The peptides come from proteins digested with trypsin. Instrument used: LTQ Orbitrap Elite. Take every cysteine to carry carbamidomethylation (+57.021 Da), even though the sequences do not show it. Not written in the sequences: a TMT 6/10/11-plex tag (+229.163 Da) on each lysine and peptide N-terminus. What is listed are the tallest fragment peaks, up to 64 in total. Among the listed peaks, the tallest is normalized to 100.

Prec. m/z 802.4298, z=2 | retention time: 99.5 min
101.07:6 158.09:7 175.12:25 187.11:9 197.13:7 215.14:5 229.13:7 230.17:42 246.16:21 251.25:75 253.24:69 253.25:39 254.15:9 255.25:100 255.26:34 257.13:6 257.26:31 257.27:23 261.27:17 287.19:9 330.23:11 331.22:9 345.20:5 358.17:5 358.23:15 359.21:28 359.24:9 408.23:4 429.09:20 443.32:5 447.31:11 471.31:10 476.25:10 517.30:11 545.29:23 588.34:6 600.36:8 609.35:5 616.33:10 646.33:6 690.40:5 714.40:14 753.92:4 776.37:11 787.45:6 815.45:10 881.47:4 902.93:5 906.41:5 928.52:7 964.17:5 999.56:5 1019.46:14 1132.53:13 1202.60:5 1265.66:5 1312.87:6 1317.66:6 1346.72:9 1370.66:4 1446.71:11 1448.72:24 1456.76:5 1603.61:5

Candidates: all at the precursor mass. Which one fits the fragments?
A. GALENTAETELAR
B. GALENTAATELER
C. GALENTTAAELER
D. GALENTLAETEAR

GALENTLAETEAR (D).

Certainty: secure
Fragment matches: y_1 (175.12) | y_2 (246.16) | y_4 (476.25) | y_12 (1317.66) | b_1 (287.19) | b_2 (358.23) | b_3 (471.31) | b_4 (600.36) | b_5 (714.40) | b_6 (815.45) | b_7 (928.52) | b_8 (999.56) | y_1-NH3 (158.09) | y_2-NH3 (229.13) | y_3-NH3 (358.17) | a_2 (330.23) | a_3 (443.32) | a_6 (787.45) | intact tag (230.17)